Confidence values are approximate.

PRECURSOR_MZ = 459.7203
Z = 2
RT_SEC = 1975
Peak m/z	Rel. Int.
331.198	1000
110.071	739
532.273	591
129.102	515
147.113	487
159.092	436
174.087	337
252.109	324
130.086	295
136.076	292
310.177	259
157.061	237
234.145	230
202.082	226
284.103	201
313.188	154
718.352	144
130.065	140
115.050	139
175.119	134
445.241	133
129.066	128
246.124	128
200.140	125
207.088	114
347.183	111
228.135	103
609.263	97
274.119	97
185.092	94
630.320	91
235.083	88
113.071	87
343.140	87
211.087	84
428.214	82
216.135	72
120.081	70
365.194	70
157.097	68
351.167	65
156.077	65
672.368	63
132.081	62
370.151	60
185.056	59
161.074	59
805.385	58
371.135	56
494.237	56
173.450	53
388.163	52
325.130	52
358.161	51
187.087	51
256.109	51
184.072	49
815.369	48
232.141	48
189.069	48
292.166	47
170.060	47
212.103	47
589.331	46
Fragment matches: imm H at 110.071 | y1-H2O at 129.102 | y1-NH3 at 130.086 | imm Y at 136.076 | y1 at 147.113 | b2-NH3 at 235.083 | b2 at 252.109 | y2-H2O at 292.166 | y2 at 310.177 | b3-H2O at 347.183 | int LED at 358.161 | b3 at 365.194 | b4 at 494.237 | b5 at 609.263
Leading candidate: HNLEDYK, probability 99%
Modifications: none
Molecular formula: C40H59N11O14
Monoisotopic mass: 917.4243 Da
Explained intensity: 34%
Organism: Fusobacterium nucleatum
Neutral mass: 917.426 Da
Order not fixed by the main ion series: H1-N2
Probably co-isolated: NSWSNPSK [z=2] - b2 at 202.082 | y2 at 234.145 | y3 at 331.198 | b3 at 388.163 | y4 at 445.241 | y5 at 532.273 | y6 at 718.352 | y7 at 805.385

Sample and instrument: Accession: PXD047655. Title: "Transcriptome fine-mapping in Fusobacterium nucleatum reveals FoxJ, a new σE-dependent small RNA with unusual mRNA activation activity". Sampled organism(s): Fusobacterium nucleatum subsp. nucleatum ATCC 23726. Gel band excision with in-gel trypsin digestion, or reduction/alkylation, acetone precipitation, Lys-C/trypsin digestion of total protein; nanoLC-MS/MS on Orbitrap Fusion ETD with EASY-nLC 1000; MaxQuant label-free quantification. Sample conditions: strain: ATCC 23726; material: cells; genome: NZ_CP028109.1. Proteolytic enzyme: trypsin. Fragmentation by HCD; spectra measured on Orbitrap Fusion.